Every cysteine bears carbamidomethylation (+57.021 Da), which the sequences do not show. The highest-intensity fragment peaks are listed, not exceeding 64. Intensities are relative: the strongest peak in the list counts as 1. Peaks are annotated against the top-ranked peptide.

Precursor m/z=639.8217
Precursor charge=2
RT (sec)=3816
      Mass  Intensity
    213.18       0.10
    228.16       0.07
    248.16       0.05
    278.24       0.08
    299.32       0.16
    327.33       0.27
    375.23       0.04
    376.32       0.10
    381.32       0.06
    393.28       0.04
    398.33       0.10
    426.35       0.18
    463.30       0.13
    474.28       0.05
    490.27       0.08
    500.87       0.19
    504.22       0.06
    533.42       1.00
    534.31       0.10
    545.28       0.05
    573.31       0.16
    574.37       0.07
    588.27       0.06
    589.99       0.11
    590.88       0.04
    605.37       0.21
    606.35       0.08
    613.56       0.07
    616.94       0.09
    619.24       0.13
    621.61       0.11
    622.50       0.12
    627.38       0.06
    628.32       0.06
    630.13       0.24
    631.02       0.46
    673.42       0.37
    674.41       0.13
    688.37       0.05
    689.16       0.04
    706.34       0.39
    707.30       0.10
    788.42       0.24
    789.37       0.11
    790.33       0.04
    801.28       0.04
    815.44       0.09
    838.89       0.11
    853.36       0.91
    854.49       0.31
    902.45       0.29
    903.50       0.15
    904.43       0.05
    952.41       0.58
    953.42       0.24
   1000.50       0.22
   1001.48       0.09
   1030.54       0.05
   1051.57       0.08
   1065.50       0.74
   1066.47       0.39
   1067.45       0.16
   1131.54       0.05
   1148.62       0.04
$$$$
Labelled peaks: 375.23 (y3 +AER); 504.22 (y4 +E); 619.24 (y5 +D); 706.34 (y6 +S); 853.36 (y7 +F); 952.41 (y8 +V); 1051.57 (y9 +V); 228.16 (b3 +VGA); 327.33 (b4 +V); 426.35 (b5 +V); 573.31 (b6 +F); 904.43 (b9 +SDE); 688.37 (y6-H2O); 398.33 (a5); 545.28 (a6); 631.02 (p-H2O++); 574.37 (b6 13C); 707.30 (y6 13C); 854.49 (y7 13C); 953.42 (y8 13C)
Call: VGAVVFSDEAER
Conf.: 99%
Modifications: none
Chemical formula: C55H87N15O20
Explained intensity: 39%
Cleavages seen: 7 of 11
Stretches of unproven order: V1-A3, A10-R12

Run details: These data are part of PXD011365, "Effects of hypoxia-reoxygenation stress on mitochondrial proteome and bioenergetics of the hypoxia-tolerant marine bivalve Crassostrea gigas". The biological material was derived from Magallana gigas. Enzymatic digestion was performed using trypsin. The technique used to fragment the peptides was CID. MS2 resolution: low (0.5 m/z tolerance).